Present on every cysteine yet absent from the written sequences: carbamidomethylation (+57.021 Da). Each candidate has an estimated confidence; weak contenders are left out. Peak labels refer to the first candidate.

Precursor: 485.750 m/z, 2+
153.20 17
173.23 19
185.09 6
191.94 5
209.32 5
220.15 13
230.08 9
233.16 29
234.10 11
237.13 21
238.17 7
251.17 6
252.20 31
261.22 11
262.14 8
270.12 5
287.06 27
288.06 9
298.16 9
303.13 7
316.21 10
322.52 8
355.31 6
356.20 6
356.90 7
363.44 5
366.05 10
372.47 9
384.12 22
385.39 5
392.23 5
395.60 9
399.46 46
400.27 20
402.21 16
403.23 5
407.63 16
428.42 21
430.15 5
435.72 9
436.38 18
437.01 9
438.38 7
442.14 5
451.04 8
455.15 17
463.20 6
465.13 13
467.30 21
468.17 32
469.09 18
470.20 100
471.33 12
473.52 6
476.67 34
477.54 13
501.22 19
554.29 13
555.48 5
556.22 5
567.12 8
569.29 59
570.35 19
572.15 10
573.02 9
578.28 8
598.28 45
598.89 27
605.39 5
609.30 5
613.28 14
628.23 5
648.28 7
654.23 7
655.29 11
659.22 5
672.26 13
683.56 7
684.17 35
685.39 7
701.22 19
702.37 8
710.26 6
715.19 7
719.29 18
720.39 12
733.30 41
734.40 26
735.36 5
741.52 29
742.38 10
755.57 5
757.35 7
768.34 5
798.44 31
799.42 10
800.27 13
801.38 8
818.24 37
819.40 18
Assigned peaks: 153.20 (y1), 173.23 (b2), 230.08 (b3), 252.20 (y2), 287.06 (b4), 384.12 (b5-H2O), 399.46 (y3), 402.21 (b5), 403.23 (b5 iso1), 428.42 (y9^2), 470.20 (y4), 471.33 (y4 iso1), 476.67 (p-H2O^2), 501.22 (b6), 554.29 (b7-H2O), 555.48 (b7-H2O iso1), 569.29 (y5), 570.35 (y5 iso1), 572.15 (b7), 684.17 (y6), 701.22 (b8-H2O), 702.37 (b8-H2O iso1), 719.29 (b8), 741.52 (y7), 742.38 (y7 iso1), 798.44 (y8), 799.42 (y8 iso1), 800.27 (b9-H2O), 801.38 (b9-H2O iso1), 818.24 (b9), 819.40 (b9 iso1)
Putative peptide: DGGGDVAFVK[+6.0201] (confidence 99%)
Modifications: a heavy SILAC label on K10 | Chemical formula: C36[13C]6H65N11O15 | Share of listed intensity explained: 49% | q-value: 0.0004 | Neutral mass: 969.485 Da | Residues whose order the peaks leave open: none

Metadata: Taxonomy: Mus musculus. Recorded for this sample: treatment: pulsed SILAC heavy lysine diet. The digesting enzyme was trypsin. Fragmentation was done with CID. Expect fragment mass errors of up to 0.5 m/z.